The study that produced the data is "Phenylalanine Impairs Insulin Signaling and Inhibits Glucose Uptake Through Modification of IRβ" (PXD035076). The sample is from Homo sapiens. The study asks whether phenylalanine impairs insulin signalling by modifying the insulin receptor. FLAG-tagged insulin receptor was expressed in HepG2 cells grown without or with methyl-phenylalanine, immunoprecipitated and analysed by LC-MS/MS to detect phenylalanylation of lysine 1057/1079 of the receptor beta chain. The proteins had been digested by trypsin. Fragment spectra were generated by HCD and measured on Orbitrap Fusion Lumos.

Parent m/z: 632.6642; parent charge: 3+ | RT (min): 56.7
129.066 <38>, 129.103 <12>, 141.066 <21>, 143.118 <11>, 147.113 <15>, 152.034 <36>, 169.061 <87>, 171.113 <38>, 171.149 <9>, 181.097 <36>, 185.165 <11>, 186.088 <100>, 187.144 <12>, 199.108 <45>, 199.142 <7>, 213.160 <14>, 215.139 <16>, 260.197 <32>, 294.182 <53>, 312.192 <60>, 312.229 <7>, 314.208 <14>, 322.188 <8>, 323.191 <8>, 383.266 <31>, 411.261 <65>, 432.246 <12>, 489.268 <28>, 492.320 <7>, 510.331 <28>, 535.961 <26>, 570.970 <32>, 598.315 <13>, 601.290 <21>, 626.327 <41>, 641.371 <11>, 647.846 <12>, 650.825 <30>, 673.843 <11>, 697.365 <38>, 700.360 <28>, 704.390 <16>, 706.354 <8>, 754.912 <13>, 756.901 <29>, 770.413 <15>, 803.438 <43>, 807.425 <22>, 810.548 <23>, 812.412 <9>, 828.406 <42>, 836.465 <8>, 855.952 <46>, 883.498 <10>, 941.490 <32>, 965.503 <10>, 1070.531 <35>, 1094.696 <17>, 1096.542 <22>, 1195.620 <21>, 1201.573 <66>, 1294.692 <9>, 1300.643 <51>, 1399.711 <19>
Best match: GQPTLVVMELMAHGD(cam)LK (75%) or GQPTLVVMELMAH(cam)GDLK (10%)
Too few site-determining ions to place the modification firmly.
Source protein: Insulin receptor (INSR, P06213)
Location: 1096-1112
Observed mass: 1894.971 Da
Assigned peaks (first sequence): 147.113 = y1, 260.197 = y2, 432.246 = y3, 489.268 = y4, 626.327 = y5, 697.365 = y6, 828.406 = y7, 941.490 = y8, 1070.531 = y9, 1201.573 = y10, 601.290 = y10²⁺, 1300.643 = y11, 650.825 = y11²⁺, 1399.711 = y12, 700.360 = y12²⁺, 756.901 = y13²⁺, 807.425 = y14²⁺, 855.952 = y15²⁺, 570.970 = y15³⁺, 186.088 = b2, 129.103 = y1-H2O, 169.061 = b2-NH3, 171.113 = internal-PT-CO, 181.097 = internal-PT-H2O, 185.165 = internal-LV-CO, 187.144 = internal-TL-CO, 199.108 = internal-PT, 213.160 = internal-LV, 215.139 = internal-TL, 294.182 = internal-PTL-H2O, 312.192 = internal-PTL, 312.229 = internal-LVV, 314.208 = internal-TLV, 411.261 = internal-PTLV, 510.331 = internal-PTLVV, 641.371 = internal-PTLVVM